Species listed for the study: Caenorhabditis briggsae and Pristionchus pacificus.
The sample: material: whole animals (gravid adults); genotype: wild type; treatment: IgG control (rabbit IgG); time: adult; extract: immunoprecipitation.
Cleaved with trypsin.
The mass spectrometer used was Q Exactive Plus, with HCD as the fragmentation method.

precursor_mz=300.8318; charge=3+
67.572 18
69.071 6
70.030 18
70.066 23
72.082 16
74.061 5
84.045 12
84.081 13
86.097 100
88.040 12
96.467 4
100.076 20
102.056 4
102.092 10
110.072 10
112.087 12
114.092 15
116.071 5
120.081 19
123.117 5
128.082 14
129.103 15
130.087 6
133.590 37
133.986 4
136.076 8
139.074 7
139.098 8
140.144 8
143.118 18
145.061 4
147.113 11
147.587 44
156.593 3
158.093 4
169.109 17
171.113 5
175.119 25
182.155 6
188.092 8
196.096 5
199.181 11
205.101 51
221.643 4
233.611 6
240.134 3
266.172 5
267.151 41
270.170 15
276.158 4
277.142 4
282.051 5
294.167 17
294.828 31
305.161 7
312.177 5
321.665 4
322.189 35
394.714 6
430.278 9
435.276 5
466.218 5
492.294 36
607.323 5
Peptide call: RHN(deam)GLFR 98%
Formula: C39H61N15O10; Calculated mass: 899.4726 Da; Matched intensity: 51%; Bond coverage: 5 of 6; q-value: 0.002; Protein: Atad-3 (WBGene00112230, A0A2A6B7N8); Species: Pristionchus pacificus; Order not shown by the fragments: R1-H2
Fragment matches: imm(L/I) = 86.097, b(3)++ = 205.101, b(2)++ = 147.587, y(4) = 492.294, y(2) = 322.189, p-H2O+++ = 294.828, y(1) = 175.119, imm(F) = 120.081, int GL-CO = 143.118, b(2) = 294.167, imm(R-NH3) = 112.087, imm(H) = 110.072, y(2)-NH3 = 305.161, b(2)-NH3++ = 139.074, b(4)++ = 233.611, y(3) = 435.276, b(3)-H2O++ = 196.096, y(5) = 607.323, b(4) = 466.218, a(2) = 266.172, int GL = 171.113, y(1)-NH3 = 158.093, b(2)-NH3 = 277.142, b(2)-H2O = 276.158